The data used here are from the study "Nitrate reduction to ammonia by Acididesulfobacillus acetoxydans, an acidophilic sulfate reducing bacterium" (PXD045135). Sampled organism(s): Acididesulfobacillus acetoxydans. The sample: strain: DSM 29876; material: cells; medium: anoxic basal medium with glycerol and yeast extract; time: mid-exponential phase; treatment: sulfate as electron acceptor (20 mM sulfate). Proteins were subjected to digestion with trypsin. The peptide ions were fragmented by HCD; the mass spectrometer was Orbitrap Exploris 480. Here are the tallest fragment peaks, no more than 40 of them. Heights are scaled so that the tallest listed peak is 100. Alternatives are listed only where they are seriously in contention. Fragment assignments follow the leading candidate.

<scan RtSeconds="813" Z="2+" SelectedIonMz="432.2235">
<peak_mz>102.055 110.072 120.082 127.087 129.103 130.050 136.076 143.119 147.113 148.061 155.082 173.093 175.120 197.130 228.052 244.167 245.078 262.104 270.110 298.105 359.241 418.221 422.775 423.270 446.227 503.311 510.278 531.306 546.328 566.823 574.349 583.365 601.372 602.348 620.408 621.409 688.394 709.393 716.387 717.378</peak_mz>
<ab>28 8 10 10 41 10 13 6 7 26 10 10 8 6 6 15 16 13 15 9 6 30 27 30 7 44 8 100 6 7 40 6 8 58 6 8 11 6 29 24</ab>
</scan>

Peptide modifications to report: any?
No modification to report.

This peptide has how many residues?
Residues: 8.

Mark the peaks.
imm(E) = 102.055 | imm(F) = 120.082 | y1-H2O = 130.050 | y1 = 148.061 | y2-NH3 = 245.078 | y2 = 262.104 | b4 = 418.221 | y4 = 446.227 | a5 = 503.311 | b5 = 531.306 | a6 = 574.349 | b6 = 602.348 | a7 = 688.394 | b7 = 716.387

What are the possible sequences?
RFGGLANE (firm, 98%)

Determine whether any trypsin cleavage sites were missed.
Yes; the enzyme missed 1, after R1.